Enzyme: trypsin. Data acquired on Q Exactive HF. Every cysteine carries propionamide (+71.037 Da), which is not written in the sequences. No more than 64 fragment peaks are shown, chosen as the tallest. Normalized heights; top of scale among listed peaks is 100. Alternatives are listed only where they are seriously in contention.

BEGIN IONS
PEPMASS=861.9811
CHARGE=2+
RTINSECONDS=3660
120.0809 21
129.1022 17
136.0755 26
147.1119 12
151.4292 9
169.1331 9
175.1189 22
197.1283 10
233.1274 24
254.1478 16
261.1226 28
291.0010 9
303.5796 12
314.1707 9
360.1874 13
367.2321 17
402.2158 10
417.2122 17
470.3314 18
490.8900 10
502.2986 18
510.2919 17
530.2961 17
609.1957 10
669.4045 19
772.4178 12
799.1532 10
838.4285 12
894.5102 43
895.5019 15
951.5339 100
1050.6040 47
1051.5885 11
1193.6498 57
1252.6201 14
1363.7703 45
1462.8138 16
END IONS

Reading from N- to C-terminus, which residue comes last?
Arginine [R].

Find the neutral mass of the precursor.
Result 1721.948 Da; calc: (m/z − 1.00728) × 2.

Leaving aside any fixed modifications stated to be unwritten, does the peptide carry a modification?
Yes, specifically methylation on E6.

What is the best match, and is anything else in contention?
- YPVGIE(me)VGPQPQGVLR [fairly high, 90%]

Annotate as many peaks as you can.
951.5339 = y9, 1193.6498 = y11, 1050.6040 = y10, 1363.7703 = y13, 894.5102 = y8, 261.1226 = b2, 136.0755 = imm(Y), 233.1274 = a2, 175.1189 = y1, 669.4045 = y6, 502.2986 = a5, 530.2961 = b5, 367.2321 = internal PVGI, 417.2122 = b4, 510.2919 = internal PVGIE(me), 254.1478 = internal PVG, 1462.8138 = y14, 360.1874 = b3, 772.4178 = b7, 197.1283 = internal PV, 314.1707 = internal GIE(me), 169.1331 = internal PV-28

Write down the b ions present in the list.
b2, b3, b4, b5 and b7.

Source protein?
Aspartoacylase (ASPA, P46446), residues 173 to 188.

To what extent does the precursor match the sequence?
Calculated m/z: 861.9805; error: +0.7 ppm.

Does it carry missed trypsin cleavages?
Zero.